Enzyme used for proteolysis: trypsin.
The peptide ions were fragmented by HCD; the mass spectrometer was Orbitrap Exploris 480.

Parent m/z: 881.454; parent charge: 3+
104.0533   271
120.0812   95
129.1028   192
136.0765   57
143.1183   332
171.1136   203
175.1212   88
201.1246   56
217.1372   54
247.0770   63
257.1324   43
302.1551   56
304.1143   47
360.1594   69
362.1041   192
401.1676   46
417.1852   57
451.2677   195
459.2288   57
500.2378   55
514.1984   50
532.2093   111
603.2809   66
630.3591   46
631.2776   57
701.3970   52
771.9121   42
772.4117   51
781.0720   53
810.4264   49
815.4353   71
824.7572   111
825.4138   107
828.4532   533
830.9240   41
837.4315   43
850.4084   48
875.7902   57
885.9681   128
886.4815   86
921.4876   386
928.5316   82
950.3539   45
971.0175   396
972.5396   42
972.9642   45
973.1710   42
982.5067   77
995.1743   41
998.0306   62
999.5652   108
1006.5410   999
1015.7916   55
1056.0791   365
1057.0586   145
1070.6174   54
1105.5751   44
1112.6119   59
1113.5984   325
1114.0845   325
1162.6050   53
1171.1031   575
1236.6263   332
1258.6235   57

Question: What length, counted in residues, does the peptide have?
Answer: 23 amino acid residues.

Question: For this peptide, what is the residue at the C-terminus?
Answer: That is arginine (R).

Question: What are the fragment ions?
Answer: [(104.0533, "M immonium"), (120.0812, "F immonium"), (136.0765, "Y immonium"), (143.1183, "a2"), (171.1136, "b2"), (175.1212, "y1"), (247.0770, "MD internal"), (302.1551, "b3"), (360.1594, "LMD internal"), (362.1041, "MDD internal"), (401.1676, "DDVA internal"), (417.1852, "b4"), (451.2677, "y3"), (514.1984, "b5-H2O"), (532.2093, "b5"), (603.2809, "a6"), (631.2776, "b6"), (771.9121, "y12²⁺"), (772.4117, "y12²⁺ 13C"), (781.0720, "y20³⁺"), (810.4264, "y6"), (824.7572, "y21³⁺"), (828.4532, "y13²⁺"), (830.9240, "b15²⁺"), (875.7902, "precursor-NH3³⁺"), (885.9681, "y14²⁺"), (921.4876, "y15²⁺"), (971.0175, "y16²⁺"), (982.5067, "y8"), (998.0306, "y17-NH3²⁺"), (1006.5410, "y17²⁺"), (1056.0791, "y18²⁺"), (1113.5984, "y19²⁺"), (1162.6050, "y20-NH3²⁺"), (1171.1031, "y20²⁺"), (1236.6263, "y21²⁺"), (1258.6235, "y10")]

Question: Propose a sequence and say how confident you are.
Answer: GLMDDVAVADIRKFETAMLDYLR - 99%
Probably mixed in: IMNVISDIADQTNLLALNAAIEAAR [z=3] - y6 630.3591, y7 701.3970, y9 928.5316, y10 999.5652